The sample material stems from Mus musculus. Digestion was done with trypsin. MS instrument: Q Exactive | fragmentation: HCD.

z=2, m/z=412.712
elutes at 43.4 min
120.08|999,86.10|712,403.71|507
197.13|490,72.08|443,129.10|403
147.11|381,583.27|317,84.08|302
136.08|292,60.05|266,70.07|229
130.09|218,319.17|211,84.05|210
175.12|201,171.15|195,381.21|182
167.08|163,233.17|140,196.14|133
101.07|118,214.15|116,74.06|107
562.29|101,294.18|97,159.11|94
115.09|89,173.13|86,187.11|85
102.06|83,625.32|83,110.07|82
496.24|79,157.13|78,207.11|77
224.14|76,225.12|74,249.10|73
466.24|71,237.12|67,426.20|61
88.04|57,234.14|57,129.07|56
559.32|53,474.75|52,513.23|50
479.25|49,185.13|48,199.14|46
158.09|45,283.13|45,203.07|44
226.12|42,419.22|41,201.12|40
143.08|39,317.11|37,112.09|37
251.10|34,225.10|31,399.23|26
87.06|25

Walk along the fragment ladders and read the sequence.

The precursor sits at m/z 412.712 with charge 2+, so the neutral mass is 823.409 Da.

y series, read from the C-terminus, starting from water plus a proton (19.018):
y1 147.11: +128.09 = K
y2 294.18: +147.07 = F
y3 381.21: +87.03 = S
y4 496.24: +115.03 = D
y5 583.27: +87.03 = S
From the last y ion to the whole peptide (MH+): 241.15 = a gap that may be L/I + Q (this step gives no order)

Partial sequence: [gap 241.15]SDSFK.

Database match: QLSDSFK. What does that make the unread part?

Gap 241.15 -> QL (241.143)
Total: 823.408 Da calculated, 823.409 Da from the precursor.

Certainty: 99%
Explained peaks: 60.05 imm(S), 84.05 imm(Q-NH3), 84.08 imm(K-NH3), 86.10 imm(L/I), 88.04 imm(D), 101.07 a1+, 120.08 imm(F), 129.10 y1-H2O+, 130.09 y1-NH3+, 147.11 y1+, 173.13 int. LS-CO, 201.12 int. LS, 203.07 int. SD, 214.15 a2+, 224.14 b2-H2O+, 225.12 b2-NH3+, 283.13 y5-H2O++, 294.18 y2+, 381.21 y3+, 403.71 precursor-H2O++, 426.20 b4-H2O+, 496.24 y4+, 513.23 b5-H2O+, 583.27 y5+